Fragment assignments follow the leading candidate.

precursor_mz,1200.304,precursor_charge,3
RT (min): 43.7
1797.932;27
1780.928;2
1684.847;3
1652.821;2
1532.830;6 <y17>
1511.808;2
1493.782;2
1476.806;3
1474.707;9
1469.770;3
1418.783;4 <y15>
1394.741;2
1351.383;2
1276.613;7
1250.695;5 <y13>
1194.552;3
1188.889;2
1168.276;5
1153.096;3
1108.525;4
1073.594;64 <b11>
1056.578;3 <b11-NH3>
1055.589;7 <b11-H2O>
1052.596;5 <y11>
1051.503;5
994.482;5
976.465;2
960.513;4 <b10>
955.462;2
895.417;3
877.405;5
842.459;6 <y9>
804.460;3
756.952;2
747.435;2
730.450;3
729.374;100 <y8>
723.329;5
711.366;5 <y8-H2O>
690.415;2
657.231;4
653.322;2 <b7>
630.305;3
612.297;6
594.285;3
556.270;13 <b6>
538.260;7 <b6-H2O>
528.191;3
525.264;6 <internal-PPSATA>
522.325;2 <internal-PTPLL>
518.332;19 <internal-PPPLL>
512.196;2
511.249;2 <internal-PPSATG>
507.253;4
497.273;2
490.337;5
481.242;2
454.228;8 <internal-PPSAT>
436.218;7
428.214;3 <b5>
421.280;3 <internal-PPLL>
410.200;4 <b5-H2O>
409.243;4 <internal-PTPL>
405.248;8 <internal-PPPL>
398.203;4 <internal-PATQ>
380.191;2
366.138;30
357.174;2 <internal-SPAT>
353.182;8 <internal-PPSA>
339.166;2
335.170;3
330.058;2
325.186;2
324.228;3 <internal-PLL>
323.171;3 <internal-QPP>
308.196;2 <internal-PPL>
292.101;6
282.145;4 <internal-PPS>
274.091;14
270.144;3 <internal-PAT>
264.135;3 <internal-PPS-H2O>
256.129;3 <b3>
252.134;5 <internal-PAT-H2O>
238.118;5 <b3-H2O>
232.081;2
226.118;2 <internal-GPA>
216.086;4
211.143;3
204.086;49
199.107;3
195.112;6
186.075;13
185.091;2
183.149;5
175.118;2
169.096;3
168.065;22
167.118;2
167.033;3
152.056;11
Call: ASPATQPPPLLPPSATGPDATVGGPAPTPLLPPSATASV, 90%
Modified residues: none | Molecular formula: C162H260N40O52 | Monoisotopic mass: 3597.8930 Da | Cleavages seen: 12 of 38 | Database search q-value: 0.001 | Neutral mass: 3597.890 Da | Cleavage: one end was not made by the enzyme | Stretches of unproven order: A1-P3, A4-T5, P8-L10, P12-V22, P25-A26, P27-T28, P29-L30, P32-V39

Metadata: Proteolytic enzyme: trypsin. Fragmented by HCD.